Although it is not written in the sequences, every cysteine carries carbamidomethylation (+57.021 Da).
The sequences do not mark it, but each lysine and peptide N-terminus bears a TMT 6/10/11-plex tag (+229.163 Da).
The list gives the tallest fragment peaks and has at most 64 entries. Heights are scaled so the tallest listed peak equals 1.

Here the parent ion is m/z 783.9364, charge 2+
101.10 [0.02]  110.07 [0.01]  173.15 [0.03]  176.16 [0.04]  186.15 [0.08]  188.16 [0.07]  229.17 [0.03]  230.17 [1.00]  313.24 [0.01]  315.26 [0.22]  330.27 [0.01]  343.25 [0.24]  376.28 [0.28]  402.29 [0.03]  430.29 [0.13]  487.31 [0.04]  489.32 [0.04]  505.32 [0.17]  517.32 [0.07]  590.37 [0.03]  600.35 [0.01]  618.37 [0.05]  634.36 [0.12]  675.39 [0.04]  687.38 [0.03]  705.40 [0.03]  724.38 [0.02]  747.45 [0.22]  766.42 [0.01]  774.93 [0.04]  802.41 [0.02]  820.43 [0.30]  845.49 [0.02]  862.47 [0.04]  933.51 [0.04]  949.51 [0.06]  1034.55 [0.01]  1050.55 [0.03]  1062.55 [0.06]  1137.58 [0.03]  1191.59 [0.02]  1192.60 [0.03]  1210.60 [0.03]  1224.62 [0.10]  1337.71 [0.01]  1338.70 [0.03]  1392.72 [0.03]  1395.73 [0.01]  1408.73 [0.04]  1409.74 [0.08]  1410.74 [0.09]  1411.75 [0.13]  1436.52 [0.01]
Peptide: LSSTSDIEEK
Confidence in the match: 0.99
Modified residues: only the fixed ones | Calculated monoisotopic mass: 1565.8554 Da | Cleavages seen: 9 of 9 | Protein match: Protein phosphatase 1 regulatory subunit 12B (Ppp1r12b, Q8BG95) | Position in protein: 501-510
Labelled peaks:
230.17: tag ion
315.26: a1
343.25: b1
376.28: y1
402.29: a2
430.29: b2
487.31: y2-H2O
489.32: a3
505.32: y2
517.32: b3
590.37: a4
600.35: b4-H2O
618.37: b4
634.36: y3
687.38: b5-H2O
705.40: b5
747.45: y4
774.93: precursor-H2O²⁺
802.41: b6-H2O
820.43: b6
862.47: y5
933.51: b7
949.51: y6
1034.55: a8
1050.55: y7
1062.55: b8
1137.58: y8
1191.59: b9
1192.60: b9 13C
1224.62: y9

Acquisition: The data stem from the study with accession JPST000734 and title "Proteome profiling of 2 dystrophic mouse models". The sample was sourced from Mus musculus. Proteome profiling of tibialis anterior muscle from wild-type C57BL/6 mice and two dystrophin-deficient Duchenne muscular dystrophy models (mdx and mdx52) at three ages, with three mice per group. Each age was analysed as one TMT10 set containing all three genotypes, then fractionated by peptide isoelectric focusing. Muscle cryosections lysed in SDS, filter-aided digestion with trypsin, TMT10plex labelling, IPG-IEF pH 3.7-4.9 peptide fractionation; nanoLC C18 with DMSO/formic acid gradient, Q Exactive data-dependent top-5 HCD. Experimental condition: strain: C57BL/6 background; material: tibialis anterior muscle; health: mixed: healthy and Duchenne muscular dystrophy models; time: 80 weeks of age; multiplexed genotypes: wild type, mdx, mdx52 (3 mice each); fraction: IEF fraction 31. Digest: trypsin. Fragmentation: HCD; instrument: Q Exactive.